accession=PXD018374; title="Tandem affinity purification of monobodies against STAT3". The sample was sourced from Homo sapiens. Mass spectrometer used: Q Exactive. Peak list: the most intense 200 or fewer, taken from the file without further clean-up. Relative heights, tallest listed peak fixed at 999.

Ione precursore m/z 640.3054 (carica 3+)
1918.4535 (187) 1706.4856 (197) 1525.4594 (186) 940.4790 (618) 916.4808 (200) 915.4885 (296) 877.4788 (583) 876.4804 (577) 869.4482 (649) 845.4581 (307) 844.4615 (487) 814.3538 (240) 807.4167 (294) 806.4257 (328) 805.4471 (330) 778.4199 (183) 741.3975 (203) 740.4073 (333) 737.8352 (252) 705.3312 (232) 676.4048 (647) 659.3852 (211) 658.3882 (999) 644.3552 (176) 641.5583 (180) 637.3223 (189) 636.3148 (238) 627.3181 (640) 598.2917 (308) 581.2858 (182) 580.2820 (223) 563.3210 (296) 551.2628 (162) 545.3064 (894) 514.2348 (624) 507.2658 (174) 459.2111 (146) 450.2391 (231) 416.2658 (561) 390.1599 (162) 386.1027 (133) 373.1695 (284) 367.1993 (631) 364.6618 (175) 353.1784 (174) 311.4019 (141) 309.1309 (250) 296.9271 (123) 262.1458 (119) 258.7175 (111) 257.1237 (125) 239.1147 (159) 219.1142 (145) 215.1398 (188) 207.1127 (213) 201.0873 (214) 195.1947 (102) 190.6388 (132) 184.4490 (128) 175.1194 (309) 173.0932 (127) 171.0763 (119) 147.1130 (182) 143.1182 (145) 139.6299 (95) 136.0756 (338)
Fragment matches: 147.1130 y1 +K, 367.1993 y3 +GY, 514.2348 y4 +M[+15.9949], 627.3181 y5 +I, 740.4073 y6 +I, 869.4482 y7 +E, 940.4790 y8 +A, 257.1237 b2 +QQ, 598.2917 b5 +LNN, 450.2391 y4-64, 563.3210 y5-64, 676.4048 y6-64, 805.4471 y7-64, 876.4804 y8-64, 239.1147 b2-18, 353.1784 b3-17, 580.2820 b5-18, 814.3538 b7-18, 136.0756 immonium Y, 877.4788 y8-64+i
Interpretation: QQLNNM[+15.9949]SFAEIIM[+15.9949]GYK (prob. 0.99)
Precursor mass error: -1.1 ppm
Bond coverage: 9 of 15
Organism: Homo sapiens
Measured neutral mass: 1917.894 Da
Order taken from the database: L3-N5, M6-F8, G14-Y15